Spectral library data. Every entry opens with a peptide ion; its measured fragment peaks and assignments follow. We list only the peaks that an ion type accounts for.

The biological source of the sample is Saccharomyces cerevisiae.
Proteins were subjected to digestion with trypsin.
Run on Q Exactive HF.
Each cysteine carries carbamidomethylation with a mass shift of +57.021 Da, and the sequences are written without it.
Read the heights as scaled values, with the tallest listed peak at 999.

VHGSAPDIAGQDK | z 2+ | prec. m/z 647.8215
110.0716 999 H immonium
129.1024 809 y(1)-H2O
147.1128 582 y(1)
195.0877 227 internal HG
209.1397 246 a(2)
213.0865 186 internal PD
237.1340 896 b(2)
262.1393 152 y(2)
447.2205 161 y(4)
518.2552 366 y(5)
631.3406 225 y(6)
843.4197 235 y(8)
Confidence: confident

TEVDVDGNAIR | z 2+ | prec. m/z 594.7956
86.0970 402 L/I immonium
158.0923 54 y(1)-NH3
172.0713 22 internal GN
175.1188 269 y(1)
201.1232 94 internal EV-CO
203.1025 999 a(2)
211.1075 50 internal EV-H2O
213.0867 61 b(2)-H2O
215.1026 112 internal VD
229.1179 32 internal EV
231.0974 884 b(2)
243.1088 78 internal GNA
271.1757 59 y(2)-NH3
287.0981 51 internal DGN
330.1659 27 b(3)
342.2148 40 y(3)-NH3
358.1349 78 internal DGNA
445.1913 47 b(4)
456.2554 48 y(4)-NH3
473.2818 26 y(4)
513.2737 39 y(5)-NH3
530.3041 767 y(5)
628.3041 35 y(6)-NH3
645.3306 369 y(6)
727.3723 21 y(7)-NH3
744.3994 332 y(7)
842.4029 22 y(8)-NH3
859.4254 415 y(8)
958.4940 254 y(9)
Confidence: confident

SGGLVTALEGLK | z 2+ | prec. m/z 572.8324
84.0814 213 K-NH3 immonium
86.0970 999 L/I immonium
129.1023 260 y(1)-H2O
147.1126 164 y(1)
202.0820 235 b(3)
228.1342 90 internal GGL
254.1494 60 internal VTA-H2O
260.1970 71 y(2)
272.1600 24 internal VTA
287.1710 106 a(4)
300.1548 88 internal LEG
315.1655 50 b(4)
317.2177 122 y(3)
428.2494 23 y(4)-H2O
446.2616 27 y(4)
559.3428 29 y(5)
630.3800 57 y(6)
731.4304 125 y(7)
830.4965 28 y(8)
Confidence: confident

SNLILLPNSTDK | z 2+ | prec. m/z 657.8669
129.1022 118 y(1)-H2O
147.1126 95 y(1)
174.0872 48 a(2)
185.0556 122 b(2)-NH3
199.1801 113 internal LI-CO
202.0820 999 b(2)
211.1440 37 internal LP
212.1025 111 internal PN
217.0816 98 internal TD
227.1751 126 internal LI
262.1397 49 y(2)
281.1248 34 internal PNS-H2O
297.1559 46 b(3)-H2O
299.1343 57 internal PNS
315.1655 341 b(3)
363.1868 54 y(3)
400.2552 33 a(4)
428.2491 56 b(4)
450.2184 92 y(4)
515.2087 121 internal PNSTD
564.2613 64 y(5)
643.3028 55 y(6)-H2O
661.3143 480 y(6)
774.3976 104 y(7)
887.4814 62 y(8)
Confidence: confident

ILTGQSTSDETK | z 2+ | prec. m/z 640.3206
101.0714 162 Q immonium
129.1023 189 y(1)-H2O
147.1127 155 y(1)
159.0766 96 internal TG
186.0871 129 internal GQ
197.1285 45 internal LT-H2O
199.1803 999 a(2)
215.1390 63 internal LT
227.1750 334 b(2)
230.1496 55 y(2)-H2O
248.1606 232 y(2)
269.1231 39 internal TGQ-H2O
287.1346 65 internal TGQ
359.1918 215 y(3)-H2O
377.2022 99 y(3)
433.1561 30 internal TSDE
439.1974 100 y(8)-H2O++
492.2301 142 y(4)
561.2542 31 y(5)-H2O
579.2628 253 y(5)
680.3082 147 y(6)
767.3410 363 y(7)
878.3704 46 y(8)-NH3
952.4227 146 y(9)
1035.4550 36 y(10)-H2O
1053.4688 247 y(10)
Confidence: confident